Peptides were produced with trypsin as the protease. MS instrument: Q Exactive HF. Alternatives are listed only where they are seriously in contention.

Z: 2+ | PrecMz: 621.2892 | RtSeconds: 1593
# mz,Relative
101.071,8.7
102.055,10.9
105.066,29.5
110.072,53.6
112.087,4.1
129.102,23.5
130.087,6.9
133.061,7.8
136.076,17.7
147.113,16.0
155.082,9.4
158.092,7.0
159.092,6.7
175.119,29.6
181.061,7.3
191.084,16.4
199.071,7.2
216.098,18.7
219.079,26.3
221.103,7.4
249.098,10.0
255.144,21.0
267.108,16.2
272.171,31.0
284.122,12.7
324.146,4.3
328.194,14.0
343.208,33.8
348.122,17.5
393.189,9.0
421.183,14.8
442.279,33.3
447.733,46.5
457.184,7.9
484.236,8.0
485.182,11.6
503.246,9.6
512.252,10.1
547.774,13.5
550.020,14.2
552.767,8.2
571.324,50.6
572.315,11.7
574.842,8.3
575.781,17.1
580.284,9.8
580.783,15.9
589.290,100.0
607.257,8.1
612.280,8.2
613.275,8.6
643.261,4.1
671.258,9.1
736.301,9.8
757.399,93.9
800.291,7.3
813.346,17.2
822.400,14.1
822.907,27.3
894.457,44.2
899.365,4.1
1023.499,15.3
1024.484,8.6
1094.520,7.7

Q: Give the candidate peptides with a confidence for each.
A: M(ox)AEHWEVAPR
Confidence in the match: 99%

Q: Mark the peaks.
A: 102.055 imm E | 110.072 imm H | 112.087 imm R-NH3 | 155.082 b2-CH4SO | 158.092 y1-NH3 | 159.092 imm W | 175.119 y1 | 191.084 a2 | 219.079 b2 | 249.098 int EH-H2O | 255.144 y2-NH3 | 267.108 int EH | 272.171 y2 | 284.122 b3-CH4SO | 324.146 int HW | 343.208 y3 | 348.122 b3 | 421.183 b4-CH4SO | 442.279 y4 | 447.733 y7^2 | 457.184 a4 | 485.182 b4 | 503.246 y8-H2O^2 | 512.252 y8^2 | 547.774 y9^2 | 571.324 y5 | 589.290 prec-CH4SO^2 | 607.257 b5-CH4SO | 612.280 prec-H2O^2 | 643.261 a5 | 671.258 b5 | 736.301 b6-CH4SO | 757.399 y6 | 894.457 y7 | 899.365 b7 | 1023.499 y8

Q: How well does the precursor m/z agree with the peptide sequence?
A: m/z calculated: 621.2902. Resulting error: -1.6 ppm.

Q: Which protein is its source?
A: YLP motif-containing protein 1 (Ylpm1, Q9R0I7), residues 1223 to 1232.